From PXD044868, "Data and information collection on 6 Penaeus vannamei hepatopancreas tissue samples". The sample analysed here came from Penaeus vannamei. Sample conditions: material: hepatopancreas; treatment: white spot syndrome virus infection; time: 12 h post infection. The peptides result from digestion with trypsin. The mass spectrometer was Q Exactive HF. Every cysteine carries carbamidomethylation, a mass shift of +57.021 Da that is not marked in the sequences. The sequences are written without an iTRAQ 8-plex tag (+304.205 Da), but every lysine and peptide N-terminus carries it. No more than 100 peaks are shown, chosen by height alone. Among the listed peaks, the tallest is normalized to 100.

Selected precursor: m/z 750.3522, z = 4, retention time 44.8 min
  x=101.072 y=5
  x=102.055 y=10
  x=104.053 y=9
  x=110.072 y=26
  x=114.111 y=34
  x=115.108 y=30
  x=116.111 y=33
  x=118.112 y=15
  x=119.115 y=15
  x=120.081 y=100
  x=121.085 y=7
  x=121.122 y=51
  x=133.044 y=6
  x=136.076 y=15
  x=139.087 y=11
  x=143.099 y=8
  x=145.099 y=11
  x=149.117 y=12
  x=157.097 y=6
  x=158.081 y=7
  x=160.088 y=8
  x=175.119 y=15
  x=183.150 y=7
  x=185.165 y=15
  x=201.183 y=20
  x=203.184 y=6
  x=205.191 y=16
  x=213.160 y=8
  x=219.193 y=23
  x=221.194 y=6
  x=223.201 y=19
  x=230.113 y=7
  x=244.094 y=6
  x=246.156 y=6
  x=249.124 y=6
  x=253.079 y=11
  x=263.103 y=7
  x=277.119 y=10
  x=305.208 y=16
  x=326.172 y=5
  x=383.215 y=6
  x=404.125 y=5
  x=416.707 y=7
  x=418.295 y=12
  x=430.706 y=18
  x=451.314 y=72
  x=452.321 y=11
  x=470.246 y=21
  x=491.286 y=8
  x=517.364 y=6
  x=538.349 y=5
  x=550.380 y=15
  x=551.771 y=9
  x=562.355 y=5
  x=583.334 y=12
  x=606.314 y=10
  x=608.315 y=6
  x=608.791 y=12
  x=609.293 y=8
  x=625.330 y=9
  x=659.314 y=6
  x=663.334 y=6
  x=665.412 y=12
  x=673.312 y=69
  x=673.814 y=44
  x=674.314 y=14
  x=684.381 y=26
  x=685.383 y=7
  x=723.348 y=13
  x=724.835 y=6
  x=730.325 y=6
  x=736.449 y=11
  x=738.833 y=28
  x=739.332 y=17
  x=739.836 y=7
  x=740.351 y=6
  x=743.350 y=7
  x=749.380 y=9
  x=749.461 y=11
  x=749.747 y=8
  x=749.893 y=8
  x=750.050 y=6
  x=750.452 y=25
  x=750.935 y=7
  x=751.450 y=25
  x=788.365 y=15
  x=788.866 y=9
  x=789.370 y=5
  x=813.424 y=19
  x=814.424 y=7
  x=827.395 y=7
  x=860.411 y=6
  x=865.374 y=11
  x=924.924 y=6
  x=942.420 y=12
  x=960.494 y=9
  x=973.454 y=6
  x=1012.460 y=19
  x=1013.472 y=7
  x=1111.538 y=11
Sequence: STDDHLENEMVFDSNFETLSHAR
Match probability: 99%
Modified residues: only the fixed ones
Molecular formula: C120[13C]7H192N35[15N]O46S
Error: +2.7 ppm
Matched intensity: 45%
Bond coverage: 16 of 22
Order not fixed by the main ion series: S1-D3, L6-E7, F12-N15
What each peak is:
imm E	102.06
imm M	104.05
imm H	110.07
reporter	114.11
reporter	115.11
reporter	116.11
reporter	118.11
reporter	119.12
reporter	121.12
y1	175.12
y2	246.16
y3	383.22
b5 2+	430.71
y4	470.25
b7 2+	551.77
y5	583.33
b3	608.32
b8 2+	608.79
b8 2+ iso1	609.29
b9 2+	673.31
b9 2+ iso1	673.81
b9 2+ iso2	674.31
y6	684.38
y6 iso1	685.38
b4	723.35
b10-NH3 2+	730.33
b10 2+	738.83
b10 2+ iso1	739.33
b10 2+ iso2	739.84
b11 2+	788.37
b11 2+ iso1	788.87
b11 2+ iso2	789.37
y7	813.42
y7 iso1	814.42
y14 2+	827.40
b5	860.41
y8	960.49